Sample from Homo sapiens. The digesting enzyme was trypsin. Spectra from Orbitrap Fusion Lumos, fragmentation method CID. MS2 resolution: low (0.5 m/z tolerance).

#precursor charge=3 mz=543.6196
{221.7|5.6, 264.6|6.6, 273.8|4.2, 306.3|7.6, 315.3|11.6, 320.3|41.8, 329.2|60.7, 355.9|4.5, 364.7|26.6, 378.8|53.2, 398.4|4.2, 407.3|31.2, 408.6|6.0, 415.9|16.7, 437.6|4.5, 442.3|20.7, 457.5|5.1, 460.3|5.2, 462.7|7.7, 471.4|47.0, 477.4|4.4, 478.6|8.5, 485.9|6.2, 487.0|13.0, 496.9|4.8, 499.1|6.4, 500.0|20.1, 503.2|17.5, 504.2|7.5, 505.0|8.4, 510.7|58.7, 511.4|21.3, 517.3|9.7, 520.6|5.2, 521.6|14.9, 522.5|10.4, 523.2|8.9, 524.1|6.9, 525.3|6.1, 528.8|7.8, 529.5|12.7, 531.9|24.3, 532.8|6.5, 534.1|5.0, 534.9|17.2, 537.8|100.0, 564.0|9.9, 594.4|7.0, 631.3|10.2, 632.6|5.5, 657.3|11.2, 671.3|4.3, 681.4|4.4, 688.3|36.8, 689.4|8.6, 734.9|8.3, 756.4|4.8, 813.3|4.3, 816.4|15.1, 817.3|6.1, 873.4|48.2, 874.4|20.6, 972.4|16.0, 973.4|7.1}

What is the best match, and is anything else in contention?
1. (tmtpro)-HSQVGQGQSSGPR	very high

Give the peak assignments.
- precursor-H2O(3+), 537.8
- y3, 329.2
- b4(2+), 378.8
- y9, 873.4
- b6(2+), 471.4
- y7, 688.3
- b5(2+), 407.3
- b1, 442.3
- y9 M+1, 874.4
- b7(2+), 500.0
- y5, 503.2
- y10, 972.4
- y8, 816.4
- y10(2+), 487.0
- b3, 657.3
- y6, 631.3
- b8(2+), 564.0
- y7 M+1, 689.4
- y5 M+1, 504.2
- y10 M+1, 973.4
- y12(2+), 594.4
- y8 M+1, 817.3
- y8(2+), 408.6
- b1(2+), 221.7
- b4, 756.4